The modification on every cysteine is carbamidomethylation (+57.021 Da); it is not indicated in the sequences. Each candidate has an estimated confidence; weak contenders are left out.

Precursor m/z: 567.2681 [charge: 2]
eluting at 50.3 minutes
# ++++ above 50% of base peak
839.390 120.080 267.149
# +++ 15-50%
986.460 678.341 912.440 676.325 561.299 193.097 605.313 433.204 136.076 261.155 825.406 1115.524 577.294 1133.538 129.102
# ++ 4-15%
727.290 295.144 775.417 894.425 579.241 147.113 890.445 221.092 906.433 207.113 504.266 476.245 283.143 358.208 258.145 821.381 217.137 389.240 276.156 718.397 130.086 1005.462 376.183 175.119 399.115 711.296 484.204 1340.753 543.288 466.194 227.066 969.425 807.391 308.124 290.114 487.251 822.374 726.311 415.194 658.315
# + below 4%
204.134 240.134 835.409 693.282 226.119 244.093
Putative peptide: FFYDKGDGGK
Conf.: 0.99
Theoretical neutral mass: 1132.5189 Da
Mass error: +2.4 ppm
Explained intensity: 53%
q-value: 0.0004
Neutral mass: 1132.522 Da
Termini: one end was not made by the enzyme
Order not fixed by the main ion series: none
Fragment assignments: 147.113 [y1], 204.134 [y2], 261.155 [y3], 376.183 [y4], 433.204 [y5], 561.299 [y6], 676.325 [y7], 839.390 [y8], 986.460 [y9], 295.144 [b2], 129.102 [y1-H2O], 130.086 [y1-NH3], 415.194 [y5-H2O], 543.288 [y6-H2O], 658.315 [y7-H2O], 821.381 [y8-H2O], 267.149 [a2], 120.080 [immonium F], 136.076 [immonium Y]

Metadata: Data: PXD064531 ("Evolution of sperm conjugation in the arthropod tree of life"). The sample: organism: Cuerna striata; material: spermatostyles (pooled from several males); extract: SDS-PAGE gel slice, in-gel tryptic digest; fraction: gel slice 2. The enzyme used for digestion was trypsin. What were the spectra measured on? Orbitrap Fusion Lumos.